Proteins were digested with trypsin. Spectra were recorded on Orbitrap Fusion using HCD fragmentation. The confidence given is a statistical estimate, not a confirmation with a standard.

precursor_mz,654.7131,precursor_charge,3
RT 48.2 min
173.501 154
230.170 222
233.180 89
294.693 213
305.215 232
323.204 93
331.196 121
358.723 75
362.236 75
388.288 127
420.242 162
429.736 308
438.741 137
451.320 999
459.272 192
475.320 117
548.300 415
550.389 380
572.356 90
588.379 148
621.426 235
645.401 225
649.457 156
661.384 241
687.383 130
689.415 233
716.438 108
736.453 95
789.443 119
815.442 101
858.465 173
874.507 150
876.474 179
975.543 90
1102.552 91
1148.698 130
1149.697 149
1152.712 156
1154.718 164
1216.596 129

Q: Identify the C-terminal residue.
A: K = lysine.

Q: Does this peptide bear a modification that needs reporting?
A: Affirmative: a TMTpro tag on the N-terminus and a TMTpro tag on K13.

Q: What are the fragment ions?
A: y1 +K[TMTpro] = 451.32 | y2 +H = 588.38 | y2++ = 294.69 | y3 +G = 645.40 | y3++ = 323.20 | y4 +A = 716.44 | y4++ = 358.72 | y6 +GT = 874.51 | b1 +[TMTpro]-D = 420.24 | b2 +Q = 548.30 | b3 +L = 661.38 | b4 +Q = 789.44 | b5 +S = 876.47 | b6 +V = 975.54 | b5-H2O = 858.47 | tag ion = 305.22

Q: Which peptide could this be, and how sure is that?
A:
* [TMTpro]-DQLQSVLGTAGHK[TMTpro] | very high, 99%

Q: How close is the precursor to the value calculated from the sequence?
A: We calculate m/z 654.7136, so the error is -0.8 ppm.

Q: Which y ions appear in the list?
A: y1, y2, y3, y4 and y6.